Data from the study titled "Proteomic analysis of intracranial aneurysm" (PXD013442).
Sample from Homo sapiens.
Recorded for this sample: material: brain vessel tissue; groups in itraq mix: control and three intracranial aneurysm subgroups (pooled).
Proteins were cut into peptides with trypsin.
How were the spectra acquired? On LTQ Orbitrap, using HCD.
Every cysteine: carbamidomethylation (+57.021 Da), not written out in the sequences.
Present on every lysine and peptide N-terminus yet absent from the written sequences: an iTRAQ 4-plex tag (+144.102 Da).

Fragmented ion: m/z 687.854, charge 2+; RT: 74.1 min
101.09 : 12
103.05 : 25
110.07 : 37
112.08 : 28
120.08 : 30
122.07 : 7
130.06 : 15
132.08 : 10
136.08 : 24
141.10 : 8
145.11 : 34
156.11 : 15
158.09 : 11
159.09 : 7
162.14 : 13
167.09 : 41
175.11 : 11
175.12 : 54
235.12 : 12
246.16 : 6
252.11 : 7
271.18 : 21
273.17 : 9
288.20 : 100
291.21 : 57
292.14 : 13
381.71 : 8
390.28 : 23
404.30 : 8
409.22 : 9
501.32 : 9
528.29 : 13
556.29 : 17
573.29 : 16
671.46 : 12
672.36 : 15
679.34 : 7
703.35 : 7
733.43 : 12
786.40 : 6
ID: QWNVNWDIR
Reliability: confident
Mods: only the fixed ones | Chemical formula: C60[13C]3H91N18[15N]O16 | Calculated mass: 1373.6962 Da | Cleavages seen: 6 of 8 | Organism: Homo sapiens
Assigned peaks: [(288.20, "y2"), (175.12, "y1"), (145.11, "whole tag"), (271.18, "y2-NH3"), (573.29, "b3"), (672.36, "b4"), (158.09, "y1-NH3"), (273.17, "b1"), (159.09, "imm W"), (679.34, "parent-NH3²⁺"), (703.35, "y5"), (786.40, "b5")]